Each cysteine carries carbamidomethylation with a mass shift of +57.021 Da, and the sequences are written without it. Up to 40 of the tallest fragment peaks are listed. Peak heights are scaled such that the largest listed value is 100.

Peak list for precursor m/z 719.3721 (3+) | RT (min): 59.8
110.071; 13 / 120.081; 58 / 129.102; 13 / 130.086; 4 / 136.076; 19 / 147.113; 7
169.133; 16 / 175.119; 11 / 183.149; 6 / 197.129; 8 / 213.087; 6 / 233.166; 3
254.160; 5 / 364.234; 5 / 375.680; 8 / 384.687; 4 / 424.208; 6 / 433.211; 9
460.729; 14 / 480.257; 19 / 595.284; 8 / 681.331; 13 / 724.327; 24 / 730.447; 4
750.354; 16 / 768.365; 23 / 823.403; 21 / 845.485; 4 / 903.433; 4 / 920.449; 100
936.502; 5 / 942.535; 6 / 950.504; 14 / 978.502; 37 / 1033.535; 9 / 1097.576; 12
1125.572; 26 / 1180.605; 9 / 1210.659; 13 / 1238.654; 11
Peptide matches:
1. ILHLCGELYDPDAASLQLK (fairly confident, 90%)
Chemical formula: C96H154N24O30S | Calculated mass: 2155.0983 Da | Precursor mass error: -1.8 ppm | Matched intensity: 17% | Protein match: Phosphodiesterase (PDE2A, G1U4Q4) | Order not fixed by the main ion series: I1-H3, L4-E7, Y9-D10, A13-L18
Identified fragments: 147.113 is y1; 730.447 is y7; 845.485 is y8; 942.535 is y9; 364.234 is b3; 823.403 is b7; 936.502 is b8; 129.102 is y1-18; 130.086 is y1-17; 110.071 is imm(H); 136.076 is imm(Y)

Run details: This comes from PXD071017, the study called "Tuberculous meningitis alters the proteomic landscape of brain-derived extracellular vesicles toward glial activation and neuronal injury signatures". The sample originates from Oryctolagus cuniculus. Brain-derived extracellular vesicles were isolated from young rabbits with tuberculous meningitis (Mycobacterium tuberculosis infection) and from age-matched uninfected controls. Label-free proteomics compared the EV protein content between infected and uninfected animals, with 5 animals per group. The enzyme used for digestion was trypsin. Instrument: Orbitrap Exploris 240.